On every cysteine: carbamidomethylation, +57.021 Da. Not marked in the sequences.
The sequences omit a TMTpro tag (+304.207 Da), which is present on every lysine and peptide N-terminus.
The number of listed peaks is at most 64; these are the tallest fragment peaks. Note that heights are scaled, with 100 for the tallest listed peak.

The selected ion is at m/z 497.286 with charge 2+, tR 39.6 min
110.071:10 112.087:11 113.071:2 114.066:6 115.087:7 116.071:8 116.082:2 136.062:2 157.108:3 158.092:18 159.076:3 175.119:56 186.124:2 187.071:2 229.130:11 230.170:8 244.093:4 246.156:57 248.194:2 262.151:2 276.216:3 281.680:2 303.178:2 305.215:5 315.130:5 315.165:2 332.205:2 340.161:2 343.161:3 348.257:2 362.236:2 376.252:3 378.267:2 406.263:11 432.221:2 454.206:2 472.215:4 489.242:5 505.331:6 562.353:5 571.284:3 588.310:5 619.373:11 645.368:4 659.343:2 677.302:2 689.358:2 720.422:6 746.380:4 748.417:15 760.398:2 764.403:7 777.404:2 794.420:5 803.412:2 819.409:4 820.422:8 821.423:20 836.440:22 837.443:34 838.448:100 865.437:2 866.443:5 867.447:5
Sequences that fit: {"TVGGEAR": 0.99}
Modified residues: only the fixed ones | Elemental formula: C35[13C]7H73N11[15N]2O14 | Share of listed intensity explained: 44% | Bonds covered: 6 of 6 | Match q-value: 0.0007 | Species: Homo sapiens | Order not fixed by the main ion series: none
Assignments: R-NH3 immonium at 112.087 | y1-H2O at 157.108 | y1-NH3 at 158.092 | y1 at 175.119 | y2-NH3 at 229.130 | internal GGE at 244.093 | y2 at 246.156 | intact tag at 305.215 | internal GGEA at 315.130 | internal VGGE at 343.161 | a1 at 378.267 | b1 at 406.263 | y4 at 432.221 | y5-NH3 at 472.215 | y5 at 489.242 | b2 at 505.331 | b3 at 562.353 | y6-NH3 at 571.284 | y6 at 588.310 | b4 at 619.373 | a5 at 720.422 | b5 at 748.417

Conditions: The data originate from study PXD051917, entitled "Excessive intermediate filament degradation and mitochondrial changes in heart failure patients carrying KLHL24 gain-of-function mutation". The sample comes from Homo sapiens. The digesting enzyme was trypsin. The instrument was Orbitrap Exploris 480, and the fragmentation method was HCD.